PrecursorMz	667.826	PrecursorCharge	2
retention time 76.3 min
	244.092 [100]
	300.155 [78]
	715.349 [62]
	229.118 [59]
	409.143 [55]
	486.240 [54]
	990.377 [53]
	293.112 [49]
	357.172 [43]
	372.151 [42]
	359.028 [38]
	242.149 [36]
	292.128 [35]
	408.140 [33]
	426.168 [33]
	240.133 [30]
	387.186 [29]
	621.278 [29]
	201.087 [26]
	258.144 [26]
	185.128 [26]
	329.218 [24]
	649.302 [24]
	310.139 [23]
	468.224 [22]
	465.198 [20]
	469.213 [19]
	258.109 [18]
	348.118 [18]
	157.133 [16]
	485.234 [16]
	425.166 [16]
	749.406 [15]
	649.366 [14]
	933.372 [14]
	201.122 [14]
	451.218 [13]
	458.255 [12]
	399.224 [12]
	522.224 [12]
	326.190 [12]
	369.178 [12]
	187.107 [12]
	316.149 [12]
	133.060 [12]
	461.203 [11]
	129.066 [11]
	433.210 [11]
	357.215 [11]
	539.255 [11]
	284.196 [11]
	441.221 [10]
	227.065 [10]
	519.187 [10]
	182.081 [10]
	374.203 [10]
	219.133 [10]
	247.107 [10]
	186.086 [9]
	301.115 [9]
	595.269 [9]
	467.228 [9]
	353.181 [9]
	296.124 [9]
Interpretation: ALVEASDGSTGQVT
Estimated confidence: 0.50
Runners-up: -
Precursor neutral mass: 1333.637 Da
Interpreted peaks: 157.133: a2, 185.128: b2, 201.122: y2-H2O, 219.133: y2, 284.196: b3, 387.186: y4-NH3, 649.302: y7

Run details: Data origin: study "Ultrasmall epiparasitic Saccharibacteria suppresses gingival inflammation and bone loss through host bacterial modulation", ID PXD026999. The biological source of the sample is Schaalia odontolytica. The sample: material: cell wall; medium: brain heart infusion (BHI) broth; time: 24 h growth; extract: mutanolysin-released cell wall proteins. The proteins underwent trypsin digestion. Spectra were acquired on Orbitrap Fusion.